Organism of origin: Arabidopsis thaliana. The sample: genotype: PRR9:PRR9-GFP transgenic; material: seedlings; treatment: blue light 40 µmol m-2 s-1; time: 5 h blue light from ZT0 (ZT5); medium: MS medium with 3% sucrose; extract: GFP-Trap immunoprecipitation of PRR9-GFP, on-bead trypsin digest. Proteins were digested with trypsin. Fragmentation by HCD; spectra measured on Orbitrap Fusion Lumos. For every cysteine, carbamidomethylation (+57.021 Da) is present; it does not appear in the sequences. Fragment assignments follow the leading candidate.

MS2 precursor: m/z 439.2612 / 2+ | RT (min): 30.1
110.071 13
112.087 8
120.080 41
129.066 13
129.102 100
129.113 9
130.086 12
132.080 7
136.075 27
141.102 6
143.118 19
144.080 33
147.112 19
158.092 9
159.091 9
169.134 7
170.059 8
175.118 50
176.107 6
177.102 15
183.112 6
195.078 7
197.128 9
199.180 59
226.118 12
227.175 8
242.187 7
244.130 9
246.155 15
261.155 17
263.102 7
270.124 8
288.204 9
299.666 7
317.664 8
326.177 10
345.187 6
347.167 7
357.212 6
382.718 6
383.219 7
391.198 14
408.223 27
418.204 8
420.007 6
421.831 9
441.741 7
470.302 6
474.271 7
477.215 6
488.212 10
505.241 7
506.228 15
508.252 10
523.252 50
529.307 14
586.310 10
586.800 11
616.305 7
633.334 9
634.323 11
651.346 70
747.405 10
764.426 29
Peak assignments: {"y1": 147.11, "y2": 261.16, "y3": 408.22, "y4": 523.25, "y5": 651.35, "y5^2+": 326.18, "y6": 764.43, "y6^2+": 382.72, "b2": 227.18, "b4": 470.30, "y1-18": 129.10, "y1-17": 130.09, "y2-17": 244.13, "y3-17": 391.20, "y4-18": 505.24, "y4-17": 506.23, "y5-18": 633.33, "y5-17": 634.32, "y5-17^2+": 317.66, "y6-17": 747.41, "a2": 199.18, "internal LK": 242.19, "internal DF": 263.10, "internal LKD": 357.21, "imm. F": 120.08}
Peptide call: LLKDFNK
ID confidence: 99%
Modified residues: none
Precursor error: +1.1 ppm
Intensity explained: 56%
Bond coverage: 6 of 6
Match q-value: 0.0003
Precursor neutral mass: 876.508 Da
Order taken from the database: none